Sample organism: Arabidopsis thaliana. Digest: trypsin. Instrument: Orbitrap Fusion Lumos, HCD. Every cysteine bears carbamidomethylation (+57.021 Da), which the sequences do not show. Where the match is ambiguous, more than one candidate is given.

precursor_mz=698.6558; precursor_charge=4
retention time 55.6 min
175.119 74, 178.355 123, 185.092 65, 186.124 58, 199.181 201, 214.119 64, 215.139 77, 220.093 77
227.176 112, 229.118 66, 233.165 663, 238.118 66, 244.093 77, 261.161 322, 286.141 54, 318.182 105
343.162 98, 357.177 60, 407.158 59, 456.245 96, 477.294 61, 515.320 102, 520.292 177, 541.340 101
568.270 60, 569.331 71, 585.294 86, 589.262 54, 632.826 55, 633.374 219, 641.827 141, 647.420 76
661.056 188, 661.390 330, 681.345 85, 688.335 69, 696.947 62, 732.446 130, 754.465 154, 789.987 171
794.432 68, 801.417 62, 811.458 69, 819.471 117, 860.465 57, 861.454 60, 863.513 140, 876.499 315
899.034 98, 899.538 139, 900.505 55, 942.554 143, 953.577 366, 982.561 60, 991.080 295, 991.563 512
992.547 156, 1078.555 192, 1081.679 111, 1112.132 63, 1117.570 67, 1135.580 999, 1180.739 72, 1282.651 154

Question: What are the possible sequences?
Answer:
  ILENVELPSAFADVIVKPVNKPVTAK | high, 99%

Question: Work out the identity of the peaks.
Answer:
  515.320 y5
  215.139 y6^3
  953.577 y9
  477.294 y9^2
  1081.679 y10
  541.340 y10^2
  1180.739 y11
  647.420 y12^2
  696.947 y13^2
  754.465 y14^2
  789.987 y15^2
  863.513 y16^2
  899.034 y17^2
  942.554 y18^2
  991.080 y19^2
  661.056 y19^3
  1112.132 y21^2
  227.176 b2
  569.331 b5
  811.458 b7
  982.561 y19-NH3^2
  681.345 b6-NH3
  794.432 b7-NH3
  199.181 a2
  286.141 ADV internal
  343.162 ENV internal
  357.177 LEN internal
  456.245 LENV internal
  589.262 PSAFAD internal
  661.390 y19^3 M+1
  899.538 y17^2 M+1
Probable co-eluting peptide: IFGSDGSVITMLR (2+, m/z 698.37): y1 175.119, b2 261.161, b3 318.182, y4 520.292, y5 633.374, y6 732.446, y8 876.499, y10 1078.555, y11 1135.580, y12 1282.651